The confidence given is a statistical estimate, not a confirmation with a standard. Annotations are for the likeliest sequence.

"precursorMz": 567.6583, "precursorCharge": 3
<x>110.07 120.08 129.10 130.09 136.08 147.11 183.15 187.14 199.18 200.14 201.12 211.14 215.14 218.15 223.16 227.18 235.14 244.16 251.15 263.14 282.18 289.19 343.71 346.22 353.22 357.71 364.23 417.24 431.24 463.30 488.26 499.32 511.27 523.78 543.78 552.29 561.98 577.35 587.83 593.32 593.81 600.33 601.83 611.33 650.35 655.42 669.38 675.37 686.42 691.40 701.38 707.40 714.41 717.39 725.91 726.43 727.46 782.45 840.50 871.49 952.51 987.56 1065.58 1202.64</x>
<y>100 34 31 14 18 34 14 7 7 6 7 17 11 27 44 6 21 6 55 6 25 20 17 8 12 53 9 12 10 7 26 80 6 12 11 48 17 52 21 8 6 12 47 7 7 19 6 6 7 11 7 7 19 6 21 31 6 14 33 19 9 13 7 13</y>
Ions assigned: 110.07 H immonium, 120.08 F immonium, 129.10 y(1)-H2O, 130.09 y(1)-NH3, 147.11 y(1), 183.15 int. PL-CO, 199.18 int. LL-CO, 200.14 y(2)-H2O, 201.12 y(2)-NH3, 211.14 int. PL, 218.15 y(2), 223.16 a(2), 227.18 int. LL, 251.15 b(2), 282.18 int. PLA, 289.19 y(3), 346.22 b(3)-H2O, 353.22 int. PLAA, 357.71 b(6)^2, 364.23 b(3), 431.24 b(7)^2, 463.30 b(4), 488.26 b(8)^2, 499.32 y(5), 523.78 b(9)^2, 543.78 b(10)-NH3^2, 552.29 b(10)^2, 561.98 parent-NH3^3, 577.35 b(5), 593.32 b(11)-NH3^2, 601.83 b(11)^2, 611.33 y(12)-NH3^2, 650.35 b(12)^2, 655.42 y(7), 714.41 b(6), 717.39 y(14)-NH3^2, 725.91 y(14)^2, 782.45 y(15)^2, 840.50 y(9), 987.56 y(10), 1202.64 b(11)
Top hit: HLLVNHFNAGVPLAAK
Estimated probability: 0.99
Runners-up: none close
Chemical formula: C79H125N23O19; Monoisotopic mass: 1699.9522 Da; Explained intensity: 79%; Order not fixed by the main ion series: none

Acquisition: The sample: run type: standard. Fragmented by HCD. Origin: chemical peptide synthesis.